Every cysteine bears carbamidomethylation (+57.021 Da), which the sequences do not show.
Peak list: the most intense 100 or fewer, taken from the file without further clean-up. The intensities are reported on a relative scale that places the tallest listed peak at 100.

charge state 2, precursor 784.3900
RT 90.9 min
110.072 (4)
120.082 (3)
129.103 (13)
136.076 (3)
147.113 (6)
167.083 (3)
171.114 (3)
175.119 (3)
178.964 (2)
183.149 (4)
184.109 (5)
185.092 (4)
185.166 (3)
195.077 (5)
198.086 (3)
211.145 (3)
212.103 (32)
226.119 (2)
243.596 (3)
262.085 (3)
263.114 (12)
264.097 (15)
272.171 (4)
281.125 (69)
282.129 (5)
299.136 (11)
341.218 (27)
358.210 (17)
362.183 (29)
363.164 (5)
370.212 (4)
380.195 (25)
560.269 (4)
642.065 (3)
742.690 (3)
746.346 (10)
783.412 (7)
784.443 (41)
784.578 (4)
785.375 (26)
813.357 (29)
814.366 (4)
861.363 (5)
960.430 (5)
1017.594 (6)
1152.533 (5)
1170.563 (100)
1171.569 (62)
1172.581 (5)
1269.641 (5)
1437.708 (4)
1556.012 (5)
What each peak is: y1 (147.113) | y3 (358.210) | y5 (560.269) | y8 (861.363) | y9 (960.430) | y11 (1170.563) | y12 (1269.641) | b2 (212.103) | b3 (299.136) | y1-H2O (129.103) | b2-NH3 (195.077) | b3-H2O (281.125) | b4-H2O (380.195) | a2 (184.109) | PS-H2O internal (167.083) | PL-CO internal (183.149) | PS internal (185.092) | PL internal (211.145) | b3-H2O M+1 (282.129) | y11 M+1 (1171.569) | y11 M+2 (1172.581)
Proposed peptide: NPSVPLVDGESDPNK - fairly high, 90%
PTMs: none
Theoretical neutral mass: 1566.7526 Da
Precursor error: +8.2 ppm
Share of listed intensity explained: 59%
Protein: Zinc finger protein ZFPM2 (ZFPM2, Q8WW38)
Species: Homo sapiens
Measured neutral mass: 1566.765 Da
Residues whose order the peaks leave open: N1-P2, P5-L6, D8-E10, S11-D12, P13-N14

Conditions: Species sampled: Homo sapiens. Sample conditions: strain: HEK293T; material: cells; method: Q Exactive, data-dependent MS/MS. Proteolytic enzyme: trypsin. Dissociation method: HCD.